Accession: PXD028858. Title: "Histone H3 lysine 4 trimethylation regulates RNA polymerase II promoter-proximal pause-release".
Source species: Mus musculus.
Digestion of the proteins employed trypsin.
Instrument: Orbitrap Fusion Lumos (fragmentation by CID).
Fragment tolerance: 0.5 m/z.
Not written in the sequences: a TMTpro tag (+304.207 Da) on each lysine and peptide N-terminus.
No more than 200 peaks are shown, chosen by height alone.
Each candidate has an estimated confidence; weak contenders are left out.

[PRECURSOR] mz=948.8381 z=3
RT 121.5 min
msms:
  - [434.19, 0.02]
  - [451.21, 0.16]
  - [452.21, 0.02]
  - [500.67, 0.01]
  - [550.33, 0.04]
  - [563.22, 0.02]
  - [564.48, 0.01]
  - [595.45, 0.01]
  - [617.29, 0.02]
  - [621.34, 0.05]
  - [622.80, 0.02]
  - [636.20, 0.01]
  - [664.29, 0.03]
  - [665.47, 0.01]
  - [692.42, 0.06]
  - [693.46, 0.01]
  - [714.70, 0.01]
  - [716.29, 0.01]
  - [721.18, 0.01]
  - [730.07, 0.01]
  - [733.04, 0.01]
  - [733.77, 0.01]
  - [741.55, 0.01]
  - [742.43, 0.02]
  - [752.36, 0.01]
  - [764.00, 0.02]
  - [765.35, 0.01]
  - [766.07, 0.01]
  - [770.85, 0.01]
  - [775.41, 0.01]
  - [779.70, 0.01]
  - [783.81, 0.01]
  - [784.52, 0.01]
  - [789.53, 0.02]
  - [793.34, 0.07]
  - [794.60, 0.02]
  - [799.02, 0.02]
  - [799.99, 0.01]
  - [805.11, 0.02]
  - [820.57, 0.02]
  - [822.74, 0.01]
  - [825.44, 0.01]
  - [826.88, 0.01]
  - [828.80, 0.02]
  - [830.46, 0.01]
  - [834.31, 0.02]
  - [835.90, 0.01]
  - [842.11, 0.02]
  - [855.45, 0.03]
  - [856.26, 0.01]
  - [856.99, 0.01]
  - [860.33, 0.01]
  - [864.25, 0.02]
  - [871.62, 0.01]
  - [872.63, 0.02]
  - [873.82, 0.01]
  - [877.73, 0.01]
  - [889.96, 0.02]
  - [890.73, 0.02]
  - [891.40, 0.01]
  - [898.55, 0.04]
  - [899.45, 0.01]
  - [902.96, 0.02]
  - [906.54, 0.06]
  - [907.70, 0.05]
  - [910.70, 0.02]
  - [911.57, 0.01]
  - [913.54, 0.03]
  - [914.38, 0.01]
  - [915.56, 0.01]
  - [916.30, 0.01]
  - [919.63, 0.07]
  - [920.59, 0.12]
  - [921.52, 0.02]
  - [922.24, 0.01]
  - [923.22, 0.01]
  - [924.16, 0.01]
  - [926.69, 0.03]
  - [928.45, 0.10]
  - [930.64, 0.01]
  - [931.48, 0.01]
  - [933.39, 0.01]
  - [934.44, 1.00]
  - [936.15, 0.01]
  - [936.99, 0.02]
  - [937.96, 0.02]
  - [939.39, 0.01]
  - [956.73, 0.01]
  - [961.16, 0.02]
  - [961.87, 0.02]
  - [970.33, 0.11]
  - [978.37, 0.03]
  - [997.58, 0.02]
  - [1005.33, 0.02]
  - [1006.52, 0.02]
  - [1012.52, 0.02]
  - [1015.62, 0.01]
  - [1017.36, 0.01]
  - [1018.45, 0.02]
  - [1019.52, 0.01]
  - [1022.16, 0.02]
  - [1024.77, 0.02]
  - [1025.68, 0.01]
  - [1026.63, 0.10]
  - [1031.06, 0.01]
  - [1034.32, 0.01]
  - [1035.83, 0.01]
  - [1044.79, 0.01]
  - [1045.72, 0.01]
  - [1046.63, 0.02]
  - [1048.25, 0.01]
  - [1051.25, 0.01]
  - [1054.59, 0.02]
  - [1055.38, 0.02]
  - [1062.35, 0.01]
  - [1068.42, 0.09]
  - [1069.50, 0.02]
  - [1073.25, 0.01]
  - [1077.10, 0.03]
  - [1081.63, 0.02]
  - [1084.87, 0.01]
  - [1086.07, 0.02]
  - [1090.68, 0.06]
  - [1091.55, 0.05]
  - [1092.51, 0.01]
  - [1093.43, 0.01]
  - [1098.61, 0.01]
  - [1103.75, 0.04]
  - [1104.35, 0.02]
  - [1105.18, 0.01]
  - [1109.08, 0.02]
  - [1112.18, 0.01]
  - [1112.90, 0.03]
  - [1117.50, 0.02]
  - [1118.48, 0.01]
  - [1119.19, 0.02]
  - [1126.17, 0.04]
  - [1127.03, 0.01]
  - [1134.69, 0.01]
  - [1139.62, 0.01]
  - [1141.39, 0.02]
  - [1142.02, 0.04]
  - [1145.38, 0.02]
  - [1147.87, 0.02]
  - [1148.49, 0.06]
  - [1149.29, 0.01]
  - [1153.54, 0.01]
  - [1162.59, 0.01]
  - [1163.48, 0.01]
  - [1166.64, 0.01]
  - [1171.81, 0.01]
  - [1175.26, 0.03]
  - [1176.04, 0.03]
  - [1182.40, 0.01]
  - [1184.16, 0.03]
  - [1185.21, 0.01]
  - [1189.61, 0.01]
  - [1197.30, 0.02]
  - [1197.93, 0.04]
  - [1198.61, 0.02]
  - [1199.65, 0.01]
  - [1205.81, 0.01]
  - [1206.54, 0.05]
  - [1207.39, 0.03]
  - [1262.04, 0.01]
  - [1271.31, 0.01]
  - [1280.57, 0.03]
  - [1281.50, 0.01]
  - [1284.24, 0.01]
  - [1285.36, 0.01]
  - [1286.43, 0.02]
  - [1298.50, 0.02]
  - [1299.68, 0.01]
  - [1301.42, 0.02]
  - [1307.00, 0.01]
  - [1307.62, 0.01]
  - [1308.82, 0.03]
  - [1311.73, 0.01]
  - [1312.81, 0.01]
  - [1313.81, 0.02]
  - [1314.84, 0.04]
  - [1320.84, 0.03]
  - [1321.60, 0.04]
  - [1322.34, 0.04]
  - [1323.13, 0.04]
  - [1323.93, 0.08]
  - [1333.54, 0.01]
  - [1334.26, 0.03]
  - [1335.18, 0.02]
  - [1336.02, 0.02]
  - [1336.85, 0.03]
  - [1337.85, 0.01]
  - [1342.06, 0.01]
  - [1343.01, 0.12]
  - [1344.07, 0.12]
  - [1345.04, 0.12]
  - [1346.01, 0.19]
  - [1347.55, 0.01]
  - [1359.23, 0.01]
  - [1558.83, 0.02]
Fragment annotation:
451.21 → y1+
550.33 → y2+
621.34 → y3+
692.42 → y4+
906.54 → y6+
913.54 → y15++
664.29 → b3+
920.59 → b14++
970.33 → b15++
1026.63 → b16++
1077.10 → b17++
1068.42 → b17-H2O++ or b17-NH3++
452.21 → y1+ iso1
665.47 → b3+ iso1
693.46 → y4+ iso1
Best hit: EETPEEVAAEVLAEVITAAVK with a calcium ion in place of two protons (+37.947 Da) (unlocalised), toss-up, 40%
Observed mass: 2843.492 Da